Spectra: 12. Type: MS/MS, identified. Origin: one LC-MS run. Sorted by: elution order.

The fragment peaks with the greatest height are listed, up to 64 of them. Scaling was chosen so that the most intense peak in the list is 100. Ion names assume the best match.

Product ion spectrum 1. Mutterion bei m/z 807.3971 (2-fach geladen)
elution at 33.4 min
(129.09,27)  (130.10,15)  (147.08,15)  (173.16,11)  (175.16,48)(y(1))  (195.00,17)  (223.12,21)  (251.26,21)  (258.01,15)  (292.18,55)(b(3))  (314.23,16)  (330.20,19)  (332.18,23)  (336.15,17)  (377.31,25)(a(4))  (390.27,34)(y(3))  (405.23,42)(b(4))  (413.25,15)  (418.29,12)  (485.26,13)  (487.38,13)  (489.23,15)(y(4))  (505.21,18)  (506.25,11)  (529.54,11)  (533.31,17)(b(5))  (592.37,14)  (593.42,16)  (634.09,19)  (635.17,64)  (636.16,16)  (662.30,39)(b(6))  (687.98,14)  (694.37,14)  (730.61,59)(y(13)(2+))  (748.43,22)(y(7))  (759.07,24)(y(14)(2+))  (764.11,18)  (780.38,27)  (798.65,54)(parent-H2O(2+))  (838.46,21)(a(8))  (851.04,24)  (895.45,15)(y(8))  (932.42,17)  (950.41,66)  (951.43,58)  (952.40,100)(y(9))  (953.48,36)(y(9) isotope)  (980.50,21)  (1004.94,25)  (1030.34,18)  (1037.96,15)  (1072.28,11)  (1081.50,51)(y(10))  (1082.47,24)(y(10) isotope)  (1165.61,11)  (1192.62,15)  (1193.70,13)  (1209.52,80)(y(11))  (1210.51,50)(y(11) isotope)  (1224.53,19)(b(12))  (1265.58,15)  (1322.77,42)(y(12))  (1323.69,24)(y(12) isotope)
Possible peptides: {"PGHLQEGFGCVVTNR": "probable"}
Source protein: SERPINE1 mRNA-binding protein 1 (SERBP1, Q8NC51)
Organism: Homo sapiens

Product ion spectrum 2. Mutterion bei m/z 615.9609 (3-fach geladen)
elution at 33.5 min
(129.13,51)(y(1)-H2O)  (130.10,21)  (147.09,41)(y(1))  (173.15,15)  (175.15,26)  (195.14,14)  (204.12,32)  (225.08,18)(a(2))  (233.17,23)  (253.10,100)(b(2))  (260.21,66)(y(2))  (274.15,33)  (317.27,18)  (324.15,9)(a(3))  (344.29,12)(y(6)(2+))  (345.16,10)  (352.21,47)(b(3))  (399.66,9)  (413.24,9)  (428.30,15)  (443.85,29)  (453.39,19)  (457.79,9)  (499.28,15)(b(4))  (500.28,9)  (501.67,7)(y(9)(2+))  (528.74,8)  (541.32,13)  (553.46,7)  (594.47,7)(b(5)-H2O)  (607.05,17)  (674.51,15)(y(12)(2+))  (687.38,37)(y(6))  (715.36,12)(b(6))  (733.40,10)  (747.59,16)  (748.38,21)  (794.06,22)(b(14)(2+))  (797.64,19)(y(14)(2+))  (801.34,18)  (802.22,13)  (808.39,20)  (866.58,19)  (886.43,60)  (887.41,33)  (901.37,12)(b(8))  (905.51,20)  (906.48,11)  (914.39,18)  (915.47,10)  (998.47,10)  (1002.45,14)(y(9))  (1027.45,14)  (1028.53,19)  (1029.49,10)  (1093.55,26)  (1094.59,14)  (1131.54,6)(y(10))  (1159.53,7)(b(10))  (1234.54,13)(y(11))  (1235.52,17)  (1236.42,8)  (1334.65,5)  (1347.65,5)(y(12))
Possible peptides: {"DHVFLCEGEEPKSDLK": "probable"}
Source protein: Jupiter microtubule associated homolog 2 (JPT2, Q9H910)
Organism: Homo sapiens

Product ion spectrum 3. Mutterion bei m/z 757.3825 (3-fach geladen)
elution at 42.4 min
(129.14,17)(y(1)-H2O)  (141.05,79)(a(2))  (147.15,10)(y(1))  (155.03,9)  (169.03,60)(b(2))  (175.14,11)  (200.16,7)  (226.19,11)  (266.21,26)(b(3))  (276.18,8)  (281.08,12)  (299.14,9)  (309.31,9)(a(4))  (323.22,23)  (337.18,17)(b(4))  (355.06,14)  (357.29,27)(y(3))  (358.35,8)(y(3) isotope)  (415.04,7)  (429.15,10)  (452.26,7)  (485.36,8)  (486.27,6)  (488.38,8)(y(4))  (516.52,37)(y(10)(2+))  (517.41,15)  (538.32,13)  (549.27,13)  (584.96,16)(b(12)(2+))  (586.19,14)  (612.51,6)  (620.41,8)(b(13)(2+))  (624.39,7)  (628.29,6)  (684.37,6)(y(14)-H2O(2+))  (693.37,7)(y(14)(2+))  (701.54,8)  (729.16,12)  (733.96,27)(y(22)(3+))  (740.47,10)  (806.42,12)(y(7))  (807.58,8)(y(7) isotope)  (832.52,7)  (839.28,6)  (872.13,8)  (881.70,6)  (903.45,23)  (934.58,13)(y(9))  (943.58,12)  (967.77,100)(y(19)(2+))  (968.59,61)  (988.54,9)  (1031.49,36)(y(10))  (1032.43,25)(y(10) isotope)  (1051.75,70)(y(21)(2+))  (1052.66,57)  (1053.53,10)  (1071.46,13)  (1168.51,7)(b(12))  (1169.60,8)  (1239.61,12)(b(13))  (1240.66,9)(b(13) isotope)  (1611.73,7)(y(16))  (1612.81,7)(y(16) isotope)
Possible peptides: {"APPAPPKPEPGEAPGASQCMPLK": "probable"}
Source protein: ETS domain-containing transcription factor ERF (ERF, P50548)
Organism: Homo sapiens

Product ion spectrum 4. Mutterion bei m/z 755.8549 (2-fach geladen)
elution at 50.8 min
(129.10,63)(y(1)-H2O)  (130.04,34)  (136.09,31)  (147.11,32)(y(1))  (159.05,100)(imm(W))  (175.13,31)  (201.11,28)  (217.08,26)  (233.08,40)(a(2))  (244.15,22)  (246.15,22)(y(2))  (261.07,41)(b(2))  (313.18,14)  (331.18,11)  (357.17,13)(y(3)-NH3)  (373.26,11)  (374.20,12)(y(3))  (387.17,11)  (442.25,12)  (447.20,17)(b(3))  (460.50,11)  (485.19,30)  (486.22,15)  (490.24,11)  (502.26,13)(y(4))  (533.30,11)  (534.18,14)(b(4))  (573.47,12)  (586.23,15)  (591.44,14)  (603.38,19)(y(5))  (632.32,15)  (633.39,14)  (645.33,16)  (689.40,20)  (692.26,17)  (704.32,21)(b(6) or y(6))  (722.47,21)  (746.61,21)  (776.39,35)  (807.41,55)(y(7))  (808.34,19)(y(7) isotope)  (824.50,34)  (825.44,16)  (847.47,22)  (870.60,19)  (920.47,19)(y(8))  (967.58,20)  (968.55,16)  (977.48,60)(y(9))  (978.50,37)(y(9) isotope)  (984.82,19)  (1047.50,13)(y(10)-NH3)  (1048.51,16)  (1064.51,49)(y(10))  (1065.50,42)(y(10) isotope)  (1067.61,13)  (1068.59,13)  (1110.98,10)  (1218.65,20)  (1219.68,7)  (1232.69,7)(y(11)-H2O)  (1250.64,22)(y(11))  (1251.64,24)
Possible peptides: {"MEWSGICTTQQVK": "probable"}
Source protein: General transcription factor 3C polypeptide 4 (GTF3C4, Q9UKN8)
Organism: Homo sapiens

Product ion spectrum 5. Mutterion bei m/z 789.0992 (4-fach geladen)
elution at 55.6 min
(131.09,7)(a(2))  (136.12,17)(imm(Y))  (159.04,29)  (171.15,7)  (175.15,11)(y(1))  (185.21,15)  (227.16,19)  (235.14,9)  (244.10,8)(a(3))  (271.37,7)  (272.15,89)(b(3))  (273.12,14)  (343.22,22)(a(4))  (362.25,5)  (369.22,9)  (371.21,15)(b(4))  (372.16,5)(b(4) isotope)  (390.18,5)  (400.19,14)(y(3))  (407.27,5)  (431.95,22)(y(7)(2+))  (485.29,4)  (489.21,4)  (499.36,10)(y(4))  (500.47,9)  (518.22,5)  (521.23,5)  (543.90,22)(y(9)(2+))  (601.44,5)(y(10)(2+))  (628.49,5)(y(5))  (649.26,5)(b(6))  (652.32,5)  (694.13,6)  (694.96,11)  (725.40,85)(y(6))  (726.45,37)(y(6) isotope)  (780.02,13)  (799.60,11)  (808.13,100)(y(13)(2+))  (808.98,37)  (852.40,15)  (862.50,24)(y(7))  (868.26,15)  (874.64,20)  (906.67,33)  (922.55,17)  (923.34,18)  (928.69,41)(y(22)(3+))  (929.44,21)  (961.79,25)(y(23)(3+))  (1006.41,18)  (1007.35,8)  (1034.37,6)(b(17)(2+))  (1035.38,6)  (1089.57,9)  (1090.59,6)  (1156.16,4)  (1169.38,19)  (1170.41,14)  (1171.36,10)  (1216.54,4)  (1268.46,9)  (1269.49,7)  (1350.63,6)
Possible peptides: {"TGLVYDQNM[+15.9949]M[+15.9949]NHCNLWDSHHPEVPQR": "probable"}
Source protein: Protein deacetylase HDAC6 (HDAC6, Q9UBN7)
Organism: Homo sapiens

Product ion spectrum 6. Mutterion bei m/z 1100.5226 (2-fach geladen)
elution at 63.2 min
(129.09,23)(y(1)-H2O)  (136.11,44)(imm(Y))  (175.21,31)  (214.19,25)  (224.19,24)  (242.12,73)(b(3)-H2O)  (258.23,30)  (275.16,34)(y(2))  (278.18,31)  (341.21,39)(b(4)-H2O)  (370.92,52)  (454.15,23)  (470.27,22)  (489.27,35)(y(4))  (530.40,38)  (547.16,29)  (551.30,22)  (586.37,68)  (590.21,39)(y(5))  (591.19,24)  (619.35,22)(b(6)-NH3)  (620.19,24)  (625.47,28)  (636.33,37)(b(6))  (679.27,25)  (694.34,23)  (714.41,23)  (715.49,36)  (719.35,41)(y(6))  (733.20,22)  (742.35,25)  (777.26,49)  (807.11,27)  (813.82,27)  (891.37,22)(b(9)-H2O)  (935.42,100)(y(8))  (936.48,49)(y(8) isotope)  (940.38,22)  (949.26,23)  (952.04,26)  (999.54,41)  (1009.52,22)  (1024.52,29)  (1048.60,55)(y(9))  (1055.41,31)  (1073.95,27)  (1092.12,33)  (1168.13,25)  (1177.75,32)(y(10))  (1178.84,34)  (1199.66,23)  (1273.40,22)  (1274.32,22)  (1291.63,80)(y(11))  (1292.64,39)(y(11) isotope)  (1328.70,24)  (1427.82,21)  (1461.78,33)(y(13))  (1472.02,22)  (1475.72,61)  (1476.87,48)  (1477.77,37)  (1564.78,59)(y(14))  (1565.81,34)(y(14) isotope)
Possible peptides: {"ASTVNYCGLNEISEETTIQK": "probable"}
Source protein: Centrosomal protein of 44 kDa (CEP44, Q9C0F1)
Organism: Homo sapiens

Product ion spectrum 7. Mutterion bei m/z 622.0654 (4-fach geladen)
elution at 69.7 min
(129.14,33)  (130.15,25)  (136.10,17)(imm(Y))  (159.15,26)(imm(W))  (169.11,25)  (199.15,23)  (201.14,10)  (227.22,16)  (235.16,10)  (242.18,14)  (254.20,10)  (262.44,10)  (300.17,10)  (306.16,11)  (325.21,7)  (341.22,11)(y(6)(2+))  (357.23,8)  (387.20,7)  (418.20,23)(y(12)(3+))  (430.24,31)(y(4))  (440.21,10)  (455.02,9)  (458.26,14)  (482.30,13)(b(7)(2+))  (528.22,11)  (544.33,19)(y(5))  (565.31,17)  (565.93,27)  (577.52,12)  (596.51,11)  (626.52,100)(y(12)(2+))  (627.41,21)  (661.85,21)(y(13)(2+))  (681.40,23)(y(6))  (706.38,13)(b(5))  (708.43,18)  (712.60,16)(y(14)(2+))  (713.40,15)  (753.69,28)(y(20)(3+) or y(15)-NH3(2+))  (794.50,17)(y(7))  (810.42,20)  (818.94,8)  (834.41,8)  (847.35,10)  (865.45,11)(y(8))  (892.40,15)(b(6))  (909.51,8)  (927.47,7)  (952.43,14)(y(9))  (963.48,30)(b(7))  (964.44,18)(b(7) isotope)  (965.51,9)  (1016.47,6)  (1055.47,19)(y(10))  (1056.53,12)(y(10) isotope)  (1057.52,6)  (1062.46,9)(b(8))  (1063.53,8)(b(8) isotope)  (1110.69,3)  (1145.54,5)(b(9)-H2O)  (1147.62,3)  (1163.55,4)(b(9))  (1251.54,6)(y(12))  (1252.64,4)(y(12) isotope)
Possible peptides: {"KVWYEWAVTAPVCSAIHNPTGR": "probable"}
Source protein: Protein arginine N-methyltransferase 5 (PRMT5, O14744)
Organism: Homo sapiens

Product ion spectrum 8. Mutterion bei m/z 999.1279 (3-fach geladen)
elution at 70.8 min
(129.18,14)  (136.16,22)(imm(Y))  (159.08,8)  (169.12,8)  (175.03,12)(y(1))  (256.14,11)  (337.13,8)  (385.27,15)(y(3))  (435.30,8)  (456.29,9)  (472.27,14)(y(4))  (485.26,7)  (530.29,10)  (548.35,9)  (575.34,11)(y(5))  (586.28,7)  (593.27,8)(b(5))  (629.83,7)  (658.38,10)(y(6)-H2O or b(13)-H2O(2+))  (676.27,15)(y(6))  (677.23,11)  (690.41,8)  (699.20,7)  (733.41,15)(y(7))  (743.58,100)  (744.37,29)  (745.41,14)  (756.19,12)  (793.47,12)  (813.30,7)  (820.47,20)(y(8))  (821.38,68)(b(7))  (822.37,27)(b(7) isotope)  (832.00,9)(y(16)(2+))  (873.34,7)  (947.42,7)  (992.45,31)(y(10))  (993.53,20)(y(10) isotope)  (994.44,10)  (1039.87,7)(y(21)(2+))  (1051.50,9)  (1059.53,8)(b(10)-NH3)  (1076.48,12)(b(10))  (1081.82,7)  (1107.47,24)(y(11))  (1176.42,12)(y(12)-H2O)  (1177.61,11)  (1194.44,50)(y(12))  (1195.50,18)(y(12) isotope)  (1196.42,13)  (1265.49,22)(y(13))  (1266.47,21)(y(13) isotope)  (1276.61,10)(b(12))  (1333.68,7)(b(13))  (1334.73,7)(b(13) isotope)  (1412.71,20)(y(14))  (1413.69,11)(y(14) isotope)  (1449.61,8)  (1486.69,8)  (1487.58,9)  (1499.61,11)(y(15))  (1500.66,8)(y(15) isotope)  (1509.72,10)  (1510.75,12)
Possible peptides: {"KYSDVEVPASVTGYSFASDGDSGTCSPLR": "probable"}
Source protein: Alpha-adducin (ADD1, P35611)
Organism: Homo sapiens

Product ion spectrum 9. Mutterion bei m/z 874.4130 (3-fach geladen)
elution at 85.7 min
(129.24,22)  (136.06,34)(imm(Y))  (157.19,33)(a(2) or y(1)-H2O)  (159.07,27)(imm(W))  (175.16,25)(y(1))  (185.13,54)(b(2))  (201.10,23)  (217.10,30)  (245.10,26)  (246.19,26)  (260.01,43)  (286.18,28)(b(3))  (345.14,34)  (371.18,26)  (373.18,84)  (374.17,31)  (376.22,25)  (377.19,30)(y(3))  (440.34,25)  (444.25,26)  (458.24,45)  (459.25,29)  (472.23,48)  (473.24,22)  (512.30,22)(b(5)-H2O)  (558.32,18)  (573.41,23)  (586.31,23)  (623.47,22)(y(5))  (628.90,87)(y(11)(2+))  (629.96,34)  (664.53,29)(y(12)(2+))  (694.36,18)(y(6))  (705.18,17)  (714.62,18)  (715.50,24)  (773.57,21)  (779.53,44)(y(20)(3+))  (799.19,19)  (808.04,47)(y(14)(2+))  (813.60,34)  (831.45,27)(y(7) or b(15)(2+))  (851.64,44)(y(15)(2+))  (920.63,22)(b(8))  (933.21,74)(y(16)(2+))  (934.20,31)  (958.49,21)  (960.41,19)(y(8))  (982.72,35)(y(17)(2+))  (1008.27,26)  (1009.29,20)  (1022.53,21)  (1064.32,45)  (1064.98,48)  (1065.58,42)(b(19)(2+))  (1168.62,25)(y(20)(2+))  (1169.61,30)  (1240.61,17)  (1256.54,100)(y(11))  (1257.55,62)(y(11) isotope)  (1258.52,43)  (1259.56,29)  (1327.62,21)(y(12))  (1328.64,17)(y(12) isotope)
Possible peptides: {"IATPFQVYSWTAPQAEHAMDCVR": "probable"}
Source protein: Clustered mitochondria protein homolog (CLUH, O75153)
Organism: Homo sapiens

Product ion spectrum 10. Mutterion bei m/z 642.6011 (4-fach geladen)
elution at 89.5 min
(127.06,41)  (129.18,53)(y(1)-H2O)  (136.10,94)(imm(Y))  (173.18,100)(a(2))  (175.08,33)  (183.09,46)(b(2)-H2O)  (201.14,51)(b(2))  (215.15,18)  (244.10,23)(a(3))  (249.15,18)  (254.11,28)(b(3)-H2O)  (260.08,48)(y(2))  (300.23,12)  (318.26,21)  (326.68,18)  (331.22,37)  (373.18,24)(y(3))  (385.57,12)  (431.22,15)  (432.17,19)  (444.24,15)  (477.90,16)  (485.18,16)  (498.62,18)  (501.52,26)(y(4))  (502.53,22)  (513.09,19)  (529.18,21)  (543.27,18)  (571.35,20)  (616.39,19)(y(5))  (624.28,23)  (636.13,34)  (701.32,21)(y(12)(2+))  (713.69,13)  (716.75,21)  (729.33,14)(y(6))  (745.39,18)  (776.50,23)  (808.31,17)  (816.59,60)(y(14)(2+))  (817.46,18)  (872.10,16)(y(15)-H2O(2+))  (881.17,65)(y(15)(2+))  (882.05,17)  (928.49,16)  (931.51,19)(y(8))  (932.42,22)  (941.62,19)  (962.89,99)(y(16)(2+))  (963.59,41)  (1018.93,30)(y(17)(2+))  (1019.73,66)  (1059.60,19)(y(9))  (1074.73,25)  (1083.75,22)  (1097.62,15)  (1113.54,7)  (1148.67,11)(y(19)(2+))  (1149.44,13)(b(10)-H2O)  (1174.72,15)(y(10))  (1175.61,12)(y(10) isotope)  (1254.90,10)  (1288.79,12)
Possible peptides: {"VTAMQLYECQLIDKTTLDKLLK": "probable"}
Source protein: Desmoplakin (DSP, P15924)
Organism: Homo sapiens

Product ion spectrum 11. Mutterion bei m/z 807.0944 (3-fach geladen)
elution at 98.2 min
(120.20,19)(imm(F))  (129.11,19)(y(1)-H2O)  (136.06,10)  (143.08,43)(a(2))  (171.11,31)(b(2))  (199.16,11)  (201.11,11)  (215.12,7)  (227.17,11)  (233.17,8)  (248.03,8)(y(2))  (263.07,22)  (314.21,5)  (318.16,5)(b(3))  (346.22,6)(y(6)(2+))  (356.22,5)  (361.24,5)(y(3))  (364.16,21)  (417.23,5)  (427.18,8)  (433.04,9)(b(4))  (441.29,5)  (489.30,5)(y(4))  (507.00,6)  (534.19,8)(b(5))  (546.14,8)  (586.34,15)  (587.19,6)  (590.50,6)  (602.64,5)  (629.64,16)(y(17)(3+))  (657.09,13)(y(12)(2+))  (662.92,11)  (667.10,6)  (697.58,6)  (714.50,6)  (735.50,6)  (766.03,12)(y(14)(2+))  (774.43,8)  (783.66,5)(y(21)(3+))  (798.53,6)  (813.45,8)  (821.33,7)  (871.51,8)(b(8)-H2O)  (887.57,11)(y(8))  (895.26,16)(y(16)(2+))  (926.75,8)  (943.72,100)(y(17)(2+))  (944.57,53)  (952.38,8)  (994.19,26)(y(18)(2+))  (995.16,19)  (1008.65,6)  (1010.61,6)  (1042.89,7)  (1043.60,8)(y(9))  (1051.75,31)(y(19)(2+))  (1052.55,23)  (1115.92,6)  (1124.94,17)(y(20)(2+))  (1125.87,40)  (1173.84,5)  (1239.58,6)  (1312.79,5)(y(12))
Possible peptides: {"AVFDTPEEAFGVLRPVCVQLTK": "probable"}
Source protein: TELO2-interacting protein 1 homolog (TTI1, O43156)
Organism: Homo sapiens

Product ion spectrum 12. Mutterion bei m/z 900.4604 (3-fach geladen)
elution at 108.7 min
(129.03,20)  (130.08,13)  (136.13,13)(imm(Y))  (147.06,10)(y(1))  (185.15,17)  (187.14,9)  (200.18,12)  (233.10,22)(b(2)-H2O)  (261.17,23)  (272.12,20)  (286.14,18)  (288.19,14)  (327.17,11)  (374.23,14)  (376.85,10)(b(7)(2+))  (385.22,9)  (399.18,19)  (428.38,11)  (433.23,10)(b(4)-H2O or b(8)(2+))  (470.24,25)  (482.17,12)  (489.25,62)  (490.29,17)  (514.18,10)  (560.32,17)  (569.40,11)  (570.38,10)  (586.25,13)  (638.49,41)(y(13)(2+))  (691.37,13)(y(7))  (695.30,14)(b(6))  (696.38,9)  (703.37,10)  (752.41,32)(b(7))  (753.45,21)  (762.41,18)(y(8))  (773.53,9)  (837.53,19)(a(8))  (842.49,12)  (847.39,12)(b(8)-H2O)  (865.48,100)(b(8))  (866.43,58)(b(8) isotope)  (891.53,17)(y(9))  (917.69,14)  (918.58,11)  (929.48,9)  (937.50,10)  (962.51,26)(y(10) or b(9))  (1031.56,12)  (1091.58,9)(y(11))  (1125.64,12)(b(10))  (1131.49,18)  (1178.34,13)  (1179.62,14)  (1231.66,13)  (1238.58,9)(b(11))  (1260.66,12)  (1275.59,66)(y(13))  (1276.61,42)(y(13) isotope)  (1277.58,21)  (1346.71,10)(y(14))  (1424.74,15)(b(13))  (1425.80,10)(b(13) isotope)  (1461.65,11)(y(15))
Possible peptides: {"HLLSLMGIPYLDAPSEAEASCAALVK": "probable"}
Source protein: Flap endonuclease 1 (FEN1, P39748)
Organism: Homo sapiens

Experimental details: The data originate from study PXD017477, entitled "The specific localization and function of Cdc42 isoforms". The sample under study is from Homo sapiens. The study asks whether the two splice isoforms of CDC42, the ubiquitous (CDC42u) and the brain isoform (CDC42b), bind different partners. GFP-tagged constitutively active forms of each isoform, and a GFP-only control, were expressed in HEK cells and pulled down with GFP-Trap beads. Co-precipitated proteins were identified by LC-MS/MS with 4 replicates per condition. Recorded for this sample: strain: HEK; material: cell lysate; extract: GFP-Trap immunoprecipitation, on-bead trypsin/LysC digest; time: 2 days after transfection. Proteins were subjected to digestion with trypsin. Measured on Orbitrap Fusion (HCD). Fragment masses are of low resolution, good to about 0.5 m/z.